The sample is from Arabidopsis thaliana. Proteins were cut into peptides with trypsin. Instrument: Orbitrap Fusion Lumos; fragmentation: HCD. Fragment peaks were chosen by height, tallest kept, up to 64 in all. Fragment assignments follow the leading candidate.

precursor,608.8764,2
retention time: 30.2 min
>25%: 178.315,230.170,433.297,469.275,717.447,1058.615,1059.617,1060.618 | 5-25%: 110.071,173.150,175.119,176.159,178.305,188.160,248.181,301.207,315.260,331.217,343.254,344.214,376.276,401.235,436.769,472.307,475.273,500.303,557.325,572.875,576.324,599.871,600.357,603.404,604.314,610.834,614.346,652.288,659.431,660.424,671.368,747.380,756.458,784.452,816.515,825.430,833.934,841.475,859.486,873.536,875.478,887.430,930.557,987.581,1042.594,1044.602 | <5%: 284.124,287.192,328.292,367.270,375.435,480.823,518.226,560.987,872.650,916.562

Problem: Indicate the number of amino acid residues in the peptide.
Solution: Number of residues: 10.

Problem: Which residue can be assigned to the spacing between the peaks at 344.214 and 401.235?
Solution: The gap comes to 57.021. The residue that fits is glycine (G), residue mass 57.021.

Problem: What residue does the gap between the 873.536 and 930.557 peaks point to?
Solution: The match is glycine (G): gap 57.021, residue mass 57.021.

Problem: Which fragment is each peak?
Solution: 376.276 y1 +K(tmt) | 433.297 y2 +G | 603.404 y4 +GI | 660.424 y5 +G | 717.447 y6 +G | 816.515 y7 +V | 873.536 y8 +G | 930.557 y9 +G | 287.192 b1 +(tmt)-G | 344.214 b2 +G | 401.235 b3 +G | 500.303 b4 +V | 557.325 b5 +G | 614.346 b6 +G | 671.368 b7 +G | 784.452 b8 +I | 841.475 b9 +G | 472.307 a4 | 756.458 a8 | 599.871 parent-H2O²⁺ | 600.357 parent-NH3²⁺ | 230.170 cleaved tag

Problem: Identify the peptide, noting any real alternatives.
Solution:
1. (tmt)-GGGVGGGIGK(tmt), probability 0.99

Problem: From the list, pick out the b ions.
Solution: b1, b2, b3, b4, b5, b6, b7, b8 and b9.

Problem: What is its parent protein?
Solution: Transmembrane protein (KRATOS, Q9LW52), residues 137 to 146.

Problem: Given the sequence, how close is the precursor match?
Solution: The deviation from the calculated m/z of 608.8743 is +3.4 ppm.

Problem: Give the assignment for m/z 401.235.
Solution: At m/z 401.235: b3, corresponding to the first 3 residues (GGG), charge 1+.